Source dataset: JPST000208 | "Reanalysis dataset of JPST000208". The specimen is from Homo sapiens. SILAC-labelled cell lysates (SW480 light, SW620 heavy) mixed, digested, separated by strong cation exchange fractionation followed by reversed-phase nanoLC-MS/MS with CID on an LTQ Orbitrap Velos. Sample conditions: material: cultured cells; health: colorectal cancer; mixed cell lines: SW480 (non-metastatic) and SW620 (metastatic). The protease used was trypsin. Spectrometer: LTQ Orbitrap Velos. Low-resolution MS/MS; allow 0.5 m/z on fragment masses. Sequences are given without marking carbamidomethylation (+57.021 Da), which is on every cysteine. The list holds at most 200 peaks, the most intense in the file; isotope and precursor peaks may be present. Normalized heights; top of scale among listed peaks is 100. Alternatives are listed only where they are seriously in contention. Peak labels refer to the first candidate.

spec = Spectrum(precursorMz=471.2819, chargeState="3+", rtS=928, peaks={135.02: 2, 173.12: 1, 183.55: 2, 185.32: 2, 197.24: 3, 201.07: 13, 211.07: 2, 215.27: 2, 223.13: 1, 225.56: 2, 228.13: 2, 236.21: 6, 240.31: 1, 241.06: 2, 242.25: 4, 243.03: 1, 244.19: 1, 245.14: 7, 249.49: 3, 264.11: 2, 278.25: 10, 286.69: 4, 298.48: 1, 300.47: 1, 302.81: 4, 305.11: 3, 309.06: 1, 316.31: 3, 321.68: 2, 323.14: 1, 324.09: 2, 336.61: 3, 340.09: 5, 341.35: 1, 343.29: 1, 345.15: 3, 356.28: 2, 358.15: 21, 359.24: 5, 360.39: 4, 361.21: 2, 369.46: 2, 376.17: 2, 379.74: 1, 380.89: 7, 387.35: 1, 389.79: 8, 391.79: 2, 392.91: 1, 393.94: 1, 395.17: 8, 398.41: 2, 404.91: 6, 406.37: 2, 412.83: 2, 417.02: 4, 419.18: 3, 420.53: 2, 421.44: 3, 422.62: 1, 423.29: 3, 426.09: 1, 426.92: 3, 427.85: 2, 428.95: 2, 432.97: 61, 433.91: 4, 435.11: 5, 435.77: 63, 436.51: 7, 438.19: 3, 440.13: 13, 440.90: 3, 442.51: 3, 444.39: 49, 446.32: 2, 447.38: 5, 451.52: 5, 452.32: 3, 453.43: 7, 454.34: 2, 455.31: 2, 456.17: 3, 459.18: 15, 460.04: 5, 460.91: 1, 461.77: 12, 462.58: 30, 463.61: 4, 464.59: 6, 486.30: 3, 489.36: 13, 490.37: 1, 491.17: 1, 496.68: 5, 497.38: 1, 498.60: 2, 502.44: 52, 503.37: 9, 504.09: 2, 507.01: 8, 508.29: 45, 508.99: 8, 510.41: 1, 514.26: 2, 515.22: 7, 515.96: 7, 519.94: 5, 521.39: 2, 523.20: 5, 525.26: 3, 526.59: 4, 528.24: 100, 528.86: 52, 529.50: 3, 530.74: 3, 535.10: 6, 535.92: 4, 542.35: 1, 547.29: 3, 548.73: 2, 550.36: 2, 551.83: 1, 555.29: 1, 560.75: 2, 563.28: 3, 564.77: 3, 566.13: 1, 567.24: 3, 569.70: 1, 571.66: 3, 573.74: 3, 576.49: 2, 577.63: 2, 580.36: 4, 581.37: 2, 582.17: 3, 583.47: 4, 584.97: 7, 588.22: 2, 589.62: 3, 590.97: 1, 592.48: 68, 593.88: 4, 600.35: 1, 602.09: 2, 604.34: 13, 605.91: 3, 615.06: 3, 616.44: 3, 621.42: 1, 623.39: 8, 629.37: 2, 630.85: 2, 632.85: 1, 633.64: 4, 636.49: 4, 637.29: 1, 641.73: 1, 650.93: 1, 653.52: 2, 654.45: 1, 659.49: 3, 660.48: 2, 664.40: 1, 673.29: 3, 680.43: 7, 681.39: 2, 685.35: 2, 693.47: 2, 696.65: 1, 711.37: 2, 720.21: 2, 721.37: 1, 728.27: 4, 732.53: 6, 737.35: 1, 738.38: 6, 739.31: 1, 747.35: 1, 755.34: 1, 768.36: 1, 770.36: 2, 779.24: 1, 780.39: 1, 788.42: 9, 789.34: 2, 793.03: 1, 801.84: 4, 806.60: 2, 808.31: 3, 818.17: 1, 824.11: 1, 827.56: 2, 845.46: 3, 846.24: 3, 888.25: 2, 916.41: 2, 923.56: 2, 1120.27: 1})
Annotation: y4 (489.36); y5 +D (604.34); y6 +K (732.53); y7 +I (845.46); y9(2+) +PI (528.24); y10(2+) +K (592.48); y11(3+) +I (432.97); b6 (680.43); b8(2+) +KD (462.58); a2 (201.07); y6-NH3(2+) or y6-H2O(2+) (358.15); y4+i (490.37); b6+i (681.39)
ID: DIKPIIKDEKGR
Confidence: confident
Modifications: none
Chemical formula: C62H110N18O19
Calculated monoisotopic mass: 1410.8195 Da
Precursor mass error: +3.1 ppm
Intensity explained: 29%
Bonds covered: 7 of 11
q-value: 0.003
Organism: Homo sapiens